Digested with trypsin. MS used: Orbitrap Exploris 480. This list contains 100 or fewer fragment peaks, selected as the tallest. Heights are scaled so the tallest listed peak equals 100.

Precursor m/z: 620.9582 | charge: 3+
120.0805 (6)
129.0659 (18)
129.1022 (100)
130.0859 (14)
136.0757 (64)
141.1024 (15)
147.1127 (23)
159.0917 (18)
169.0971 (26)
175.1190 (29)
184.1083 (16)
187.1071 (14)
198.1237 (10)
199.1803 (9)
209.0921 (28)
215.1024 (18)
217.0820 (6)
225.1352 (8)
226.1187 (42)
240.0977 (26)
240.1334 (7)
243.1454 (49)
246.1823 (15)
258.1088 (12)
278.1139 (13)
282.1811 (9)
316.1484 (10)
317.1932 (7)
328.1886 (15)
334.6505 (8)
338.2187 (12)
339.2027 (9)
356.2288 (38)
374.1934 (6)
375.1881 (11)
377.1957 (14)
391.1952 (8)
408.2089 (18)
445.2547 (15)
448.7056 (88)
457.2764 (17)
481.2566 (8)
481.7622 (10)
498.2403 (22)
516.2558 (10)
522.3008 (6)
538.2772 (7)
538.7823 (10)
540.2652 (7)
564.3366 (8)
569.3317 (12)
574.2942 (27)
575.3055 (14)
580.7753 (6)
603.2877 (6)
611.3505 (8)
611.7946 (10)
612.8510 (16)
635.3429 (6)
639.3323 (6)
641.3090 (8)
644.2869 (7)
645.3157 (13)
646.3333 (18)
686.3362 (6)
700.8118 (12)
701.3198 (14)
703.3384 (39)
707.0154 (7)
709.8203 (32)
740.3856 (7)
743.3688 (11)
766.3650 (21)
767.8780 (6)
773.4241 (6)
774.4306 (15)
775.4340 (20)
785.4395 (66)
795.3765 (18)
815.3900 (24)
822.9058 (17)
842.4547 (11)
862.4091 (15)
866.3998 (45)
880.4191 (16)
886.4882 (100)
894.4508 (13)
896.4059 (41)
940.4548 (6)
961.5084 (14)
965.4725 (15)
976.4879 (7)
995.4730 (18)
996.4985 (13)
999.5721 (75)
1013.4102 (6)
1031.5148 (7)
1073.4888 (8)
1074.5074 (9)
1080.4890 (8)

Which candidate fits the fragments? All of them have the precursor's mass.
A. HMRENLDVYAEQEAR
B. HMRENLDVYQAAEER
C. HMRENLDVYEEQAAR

Answer: C
b and y ions with a match: 12 for A, 12 for B and 16 for C.

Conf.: firm
Fragment annotation: 448.7056: b7++, 136.0757: immonium Y, 866.3998: y7+, 896.4059: b7+, 703.3384: y6+, 175.1190: y1+, 574.2942: y5+, 498.2403: b8++, 995.4730: b8+, 862.4091: y14++, 328.1886: int LDV, 965.4725: y8+, 445.2547: y4+, 645.3157: y11-H2O++, 1080.4890: y9+, 334.6505: b5++, 391.1952: b6++, 317.1932: y3+, 644.2869: b10++
Likely also present: NKITPLAEEVK [z=2] - 147.1127: y1+, 243.1454: b2+, 246.1823: y2+, 356.2288: b3+, 457.2764: b4+, 575.3055: y5+, 785.4395: y7+, 886.4882: y8+, 999.5721: y9+